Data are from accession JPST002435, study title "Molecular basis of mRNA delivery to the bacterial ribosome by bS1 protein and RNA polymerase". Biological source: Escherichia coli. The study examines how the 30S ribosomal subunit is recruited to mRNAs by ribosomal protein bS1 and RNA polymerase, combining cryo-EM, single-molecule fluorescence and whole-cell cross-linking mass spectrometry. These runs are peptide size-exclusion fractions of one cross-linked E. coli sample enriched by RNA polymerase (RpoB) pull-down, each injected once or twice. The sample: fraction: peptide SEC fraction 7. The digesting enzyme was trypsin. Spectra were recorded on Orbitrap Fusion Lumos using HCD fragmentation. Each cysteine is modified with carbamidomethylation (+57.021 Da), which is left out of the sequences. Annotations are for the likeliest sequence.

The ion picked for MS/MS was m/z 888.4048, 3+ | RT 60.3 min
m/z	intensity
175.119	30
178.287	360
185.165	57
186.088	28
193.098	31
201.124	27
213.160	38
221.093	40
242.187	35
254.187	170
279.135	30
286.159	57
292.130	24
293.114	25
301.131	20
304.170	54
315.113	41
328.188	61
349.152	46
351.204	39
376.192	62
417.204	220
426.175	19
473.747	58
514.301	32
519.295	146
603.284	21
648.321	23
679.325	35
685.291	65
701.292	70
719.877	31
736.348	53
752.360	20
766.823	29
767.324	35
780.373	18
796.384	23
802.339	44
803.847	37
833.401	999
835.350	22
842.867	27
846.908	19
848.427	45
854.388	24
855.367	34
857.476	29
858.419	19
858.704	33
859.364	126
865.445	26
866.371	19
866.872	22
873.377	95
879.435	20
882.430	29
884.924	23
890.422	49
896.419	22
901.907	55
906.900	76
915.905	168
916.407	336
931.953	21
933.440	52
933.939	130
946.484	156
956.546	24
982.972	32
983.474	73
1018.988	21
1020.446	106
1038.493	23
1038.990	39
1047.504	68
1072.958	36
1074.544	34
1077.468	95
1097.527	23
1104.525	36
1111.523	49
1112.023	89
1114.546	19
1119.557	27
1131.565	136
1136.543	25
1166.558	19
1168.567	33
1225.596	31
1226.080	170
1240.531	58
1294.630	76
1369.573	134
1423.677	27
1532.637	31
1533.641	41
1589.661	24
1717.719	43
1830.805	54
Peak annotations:
mz,ion
351.204,y3 +GFK
519.295,y5 +PA
679.325,y6 +C
736.348,y7 +G
833.401,y8 +P
417.204,y8(2+)
946.484,y9 +L
473.747,y9(2+)
1074.544,y10 +Q
1131.565,y11 +G
1294.630,y12 +Y
1423.677,y13 +E
301.131,b2 +YH
701.292,b6
802.339,b7 +T
873.377,b8 +A
1020.446,b9 +F
1077.468,b10 +G
1240.531,b11 +Y
1369.573,b12 +E
685.291,b12(2+)
1532.637,b13 +Y
766.823,b13(2+)
1589.661,b14 +G
1717.719,b15 +Q
859.364,b15(2+)
1830.805,b16 +L
915.905,b16(2+)
1072.958,b19(2+) +PGC
1114.546,y11-NH3
855.367,b8-H2O
906.900,b16-H2O(2+)
186.088,int. GQ
193.098,int. GY-CO
201.124,int. VT
221.093,int. GY
293.114,int. YE
315.113,int. PGC
349.152,int. YGQ
767.324,b13(2+) 13C
916.407,b16(2+) 13C
1533.641,b13 13C
Match: YHDADVTAFGYEYGQLPGCPAGFK (prob. 99%)
Modified residues: only the fixed ones
Calculated mass: 2662.1798 Da
Mass error: +4.8 ppm
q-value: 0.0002
Species: Escherichia coli
Residues whose order the peaks leave open: Y1-H2, D3-V6, P20-A21, G22-K24